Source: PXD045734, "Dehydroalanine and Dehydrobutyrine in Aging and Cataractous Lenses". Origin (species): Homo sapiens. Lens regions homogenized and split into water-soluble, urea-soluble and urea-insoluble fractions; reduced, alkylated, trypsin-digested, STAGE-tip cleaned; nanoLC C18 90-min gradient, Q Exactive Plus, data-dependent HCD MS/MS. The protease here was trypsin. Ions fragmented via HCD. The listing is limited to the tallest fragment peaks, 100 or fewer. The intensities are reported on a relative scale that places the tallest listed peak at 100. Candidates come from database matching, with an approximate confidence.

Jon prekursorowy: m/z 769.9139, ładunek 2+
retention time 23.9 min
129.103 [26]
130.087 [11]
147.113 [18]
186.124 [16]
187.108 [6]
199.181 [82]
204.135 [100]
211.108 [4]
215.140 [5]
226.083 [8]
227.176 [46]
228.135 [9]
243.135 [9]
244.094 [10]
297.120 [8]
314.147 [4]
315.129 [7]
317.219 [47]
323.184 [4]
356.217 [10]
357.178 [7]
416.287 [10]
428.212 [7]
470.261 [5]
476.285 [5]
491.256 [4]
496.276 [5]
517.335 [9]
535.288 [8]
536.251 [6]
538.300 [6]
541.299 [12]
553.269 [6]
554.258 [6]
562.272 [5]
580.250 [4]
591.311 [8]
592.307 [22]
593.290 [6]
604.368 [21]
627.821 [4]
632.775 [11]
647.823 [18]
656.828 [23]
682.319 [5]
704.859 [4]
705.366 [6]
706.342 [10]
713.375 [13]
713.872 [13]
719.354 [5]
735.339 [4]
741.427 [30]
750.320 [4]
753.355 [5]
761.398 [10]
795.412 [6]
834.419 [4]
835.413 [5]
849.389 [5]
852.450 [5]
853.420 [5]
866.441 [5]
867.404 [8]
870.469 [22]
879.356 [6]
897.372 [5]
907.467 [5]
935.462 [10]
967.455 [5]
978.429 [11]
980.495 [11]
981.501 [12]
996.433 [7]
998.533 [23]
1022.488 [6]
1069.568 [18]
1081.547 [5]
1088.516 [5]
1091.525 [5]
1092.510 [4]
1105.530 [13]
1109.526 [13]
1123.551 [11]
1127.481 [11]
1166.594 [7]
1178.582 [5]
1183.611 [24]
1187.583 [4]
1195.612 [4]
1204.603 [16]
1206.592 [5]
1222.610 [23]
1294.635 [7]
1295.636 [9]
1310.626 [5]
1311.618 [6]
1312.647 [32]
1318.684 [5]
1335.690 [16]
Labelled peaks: 147.113: y1 +K, 204.135: y2 +G, 317.219: y3 +I, 416.287: y4 +V, 517.335: y5 +T, 604.368: y6 +S, 741.427: y7 +H, 870.469: y8 +E, 998.533: y9 +Q, 1069.568: y10 +A, 535.288: y10++, 1183.611: y11 +N, 592.307: y11++, 1312.647: y12 +E, 656.828: y12++, 713.375: y13++ +L, 227.176: b2 +LL, 356.217: b3 +E, 470.261: b4 +N, 541.299: b5 +A, 935.462: b8 +QEH, 1022.488: b9 +S, 1123.551: b10 +T, 562.272: b10++, 1222.610: b11 +V, 1335.690: b12 +I, 129.103: y1-H2O, 130.087: y1-NH3, 186.124: y2-H2O, 187.108: y2-NH3, 852.450: y8-H2O, 981.501: y9-NH3, 491.256: y9-NH3++, 1166.594: y11-NH3, 1294.635: y12-H2O, 1295.636: y12-NH3, 647.823: y12-H2O++, 704.859: y13-NH3++, 1105.530: b10-H2O, 553.269: b10-H2O++, 1204.603: b11-H2O, 1318.684: b12-NH3, 199.181: a2, 907.467: a8, 761.398: prec-NH3++, 215.140: internal-LE-CO, 226.083: internal-EN-H2O, 243.135: internal-LE, 244.094: internal-EN, 297.120: internal-ENA-H2O, 314.147: internal-NAQ, 315.129: internal-ENA, 357.178: internal-LEN, 428.212: internal-LENA, 705.366: y13-NH3++ isotope, 713.872: y13++ isotope
First choice: LLENAQEHSTVIGK [0.99]
Chemical formula: C66H111N19O23; Monoisotopic mass: 1537.8100 Da; Matched intensity: 77%; Bond coverage: 13 of 13; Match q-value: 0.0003; Protein's organism: Homo sapiens; Measured neutral mass: 1537.813 Da; Residues whose order the peaks leave open: none